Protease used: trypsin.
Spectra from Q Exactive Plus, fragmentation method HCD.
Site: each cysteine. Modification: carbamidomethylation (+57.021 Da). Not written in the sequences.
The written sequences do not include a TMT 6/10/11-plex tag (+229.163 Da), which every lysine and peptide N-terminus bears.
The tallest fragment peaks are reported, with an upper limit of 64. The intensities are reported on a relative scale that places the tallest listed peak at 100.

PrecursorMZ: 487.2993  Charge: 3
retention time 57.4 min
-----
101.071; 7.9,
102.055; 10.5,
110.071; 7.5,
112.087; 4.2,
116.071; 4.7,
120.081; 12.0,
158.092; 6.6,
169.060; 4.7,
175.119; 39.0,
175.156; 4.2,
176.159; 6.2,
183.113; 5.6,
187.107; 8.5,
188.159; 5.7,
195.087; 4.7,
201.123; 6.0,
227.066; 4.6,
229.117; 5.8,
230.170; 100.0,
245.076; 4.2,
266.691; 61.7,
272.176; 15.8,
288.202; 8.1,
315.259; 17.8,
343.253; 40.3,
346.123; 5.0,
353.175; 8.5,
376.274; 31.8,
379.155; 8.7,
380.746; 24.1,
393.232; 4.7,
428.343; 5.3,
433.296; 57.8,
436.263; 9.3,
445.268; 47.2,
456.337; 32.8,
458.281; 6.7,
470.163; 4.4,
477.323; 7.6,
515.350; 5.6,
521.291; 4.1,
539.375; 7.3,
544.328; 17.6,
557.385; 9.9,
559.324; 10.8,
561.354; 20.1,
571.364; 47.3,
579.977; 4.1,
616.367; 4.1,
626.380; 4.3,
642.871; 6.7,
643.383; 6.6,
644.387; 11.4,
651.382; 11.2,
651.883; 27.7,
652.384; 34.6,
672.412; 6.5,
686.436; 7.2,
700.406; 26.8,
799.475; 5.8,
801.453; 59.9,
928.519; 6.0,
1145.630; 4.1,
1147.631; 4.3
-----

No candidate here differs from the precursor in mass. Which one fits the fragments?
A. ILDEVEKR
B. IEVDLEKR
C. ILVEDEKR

Candidate A.

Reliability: 99%
Interpreted peaks:
y1: 175.119
y2++: 266.691
y4++: 380.746
y5++: 445.268
y7++: 559.324
b1: 343.253
b2: 456.337
b3: 571.364
b4: 700.406
b5: 799.475
b6: 928.519
y1-NH3: 158.092
y2-NH3: 515.350
y3-NH3: 644.387
y5-H2O++: 436.263
a1: 315.259
a2: 428.343
a4: 672.412
internal LD-CO: 201.123
internal DE-H2O: 227.066
internal LD: 229.117
internal DE: 245.076
imm. E: 102.055
imm. R-NH3: 112.087
cleaved tag: 230.170